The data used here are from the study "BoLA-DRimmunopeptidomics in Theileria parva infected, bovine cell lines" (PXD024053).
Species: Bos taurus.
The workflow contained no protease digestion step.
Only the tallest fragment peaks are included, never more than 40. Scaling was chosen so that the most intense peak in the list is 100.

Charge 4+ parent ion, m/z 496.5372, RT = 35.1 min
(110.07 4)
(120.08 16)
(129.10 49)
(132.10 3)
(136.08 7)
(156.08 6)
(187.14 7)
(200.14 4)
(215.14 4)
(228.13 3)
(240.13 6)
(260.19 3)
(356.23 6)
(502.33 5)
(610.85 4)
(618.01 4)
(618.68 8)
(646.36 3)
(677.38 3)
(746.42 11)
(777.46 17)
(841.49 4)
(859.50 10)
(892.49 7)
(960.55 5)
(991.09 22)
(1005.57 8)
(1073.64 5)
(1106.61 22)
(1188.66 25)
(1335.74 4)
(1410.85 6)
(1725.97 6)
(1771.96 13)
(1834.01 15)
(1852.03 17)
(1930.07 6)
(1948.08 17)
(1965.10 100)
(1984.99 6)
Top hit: EKKSYKLTLDFQNKKI
Assignment confidence: secure, 99%
Mods: none; Elemental formula: C91H151N23O26; Explained intensity: 44%; Protein match: Apolipoprotein B (APOB, E1BNR0); Protein positions: 1083-1098; Neutral mass: 1982.120 Da; Stretches of unproven order: E1-K2, K3-L7, F11-Q12, N13-K14
Annotation: {"120.08": "imm. F", "132.10": "y1", "136.08": "imm. Y", "187.14": "LT-CO internal", "215.14": "LT internal", "228.13": "b4-H2O++", "240.13": "b2-H2O", "260.19": "y2", "502.33": "y4", "618.01": "b15+++", "746.42": "b6-H2O", "777.46": "y6", "859.50": "b7-H2O", "892.49": "y7", "960.55": "b8-H2O", "1005.57": "y8", "1073.64": "b9-H2O", "1106.61": "y9", "1188.66": "b10-H2O", "1725.97": "y14", "1834.01": "b15-H2O", "1852.03": "b15"}